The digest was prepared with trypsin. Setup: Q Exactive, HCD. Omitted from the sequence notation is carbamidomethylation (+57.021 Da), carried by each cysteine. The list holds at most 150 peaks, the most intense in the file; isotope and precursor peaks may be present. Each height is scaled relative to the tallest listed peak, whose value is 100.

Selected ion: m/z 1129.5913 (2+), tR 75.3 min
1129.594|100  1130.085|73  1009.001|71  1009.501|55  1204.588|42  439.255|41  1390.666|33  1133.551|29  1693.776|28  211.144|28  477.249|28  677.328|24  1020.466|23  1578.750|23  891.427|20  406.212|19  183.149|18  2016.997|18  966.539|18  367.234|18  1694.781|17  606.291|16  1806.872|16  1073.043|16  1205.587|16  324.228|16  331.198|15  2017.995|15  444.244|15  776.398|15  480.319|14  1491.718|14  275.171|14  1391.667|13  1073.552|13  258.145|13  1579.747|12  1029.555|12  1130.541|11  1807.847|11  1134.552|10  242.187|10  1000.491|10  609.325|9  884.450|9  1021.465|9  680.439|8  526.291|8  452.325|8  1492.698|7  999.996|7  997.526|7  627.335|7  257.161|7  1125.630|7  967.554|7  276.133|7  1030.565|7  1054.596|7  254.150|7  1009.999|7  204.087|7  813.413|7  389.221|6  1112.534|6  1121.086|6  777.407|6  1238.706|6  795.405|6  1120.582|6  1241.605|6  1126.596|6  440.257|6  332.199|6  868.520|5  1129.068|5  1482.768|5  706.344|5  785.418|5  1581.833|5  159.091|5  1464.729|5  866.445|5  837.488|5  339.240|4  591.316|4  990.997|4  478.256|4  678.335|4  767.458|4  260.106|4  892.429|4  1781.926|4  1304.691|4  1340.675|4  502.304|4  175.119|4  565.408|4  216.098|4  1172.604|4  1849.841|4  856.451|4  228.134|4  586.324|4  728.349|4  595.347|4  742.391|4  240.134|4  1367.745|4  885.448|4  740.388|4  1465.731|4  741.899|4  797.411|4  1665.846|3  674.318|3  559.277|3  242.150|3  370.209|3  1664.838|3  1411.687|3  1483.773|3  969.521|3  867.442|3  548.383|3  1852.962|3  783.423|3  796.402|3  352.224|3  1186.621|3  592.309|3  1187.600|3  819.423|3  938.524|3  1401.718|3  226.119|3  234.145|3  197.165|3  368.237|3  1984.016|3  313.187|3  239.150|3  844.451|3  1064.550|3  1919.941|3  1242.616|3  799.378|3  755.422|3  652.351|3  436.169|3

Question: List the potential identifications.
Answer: IKPLLDSTWALEDVAEAMQK
Confidence in the match: 99%
Close rivals: none

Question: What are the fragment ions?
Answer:
mz,ion
159.091,imm(W)
183.149,int PL-CO
211.144,int PL
242.187,b2
257.161,y2-H2O
258.145,y2-NH3
260.106,int MQ
275.171,y2
324.228,int PLL
339.240,b3
406.212,y3
439.255,int PLLD
440.257,int PLLD+i
452.325,b4
477.249,y4
478.256,y4+i
526.291,int PLLDS
548.383,b5-NH3
565.408,b5
606.291,y5
627.335,int PLLDST
677.328,y6
678.335,y6+i
680.439,b6
741.899,b13^2
776.398,y7
777.407,y7+i
868.520,b8
891.427,y8
892.429,y8+i
999.996,y18-H2O^2
1000.491,y18-H2O^2+i
1009.001,y18^2
1009.501,y18^2+i
1009.999,y18^2+2i
1020.466,y9
1021.465,y9+i
1054.596,b9
1073.043,y19^2
1073.552,y19^2+i
1120.582,p-H2O^2
1121.086,p-H2O^2+i
1125.630,b10
1129.594,p^2
1133.551,y10
1134.552,y10+i
1204.588,y11
1205.587,y11+i
1238.706,b11
1367.745,b12
1390.666,y12
1391.667,y12+i
1491.718,y13
1578.750,y14
1579.747,y14+i
1693.776,y15
1694.781,y15+i
1781.926,b16
1806.872,y16
1852.962,b17
1919.941,y17
1984.016,b18
2016.997,y18
2017.995,y18+i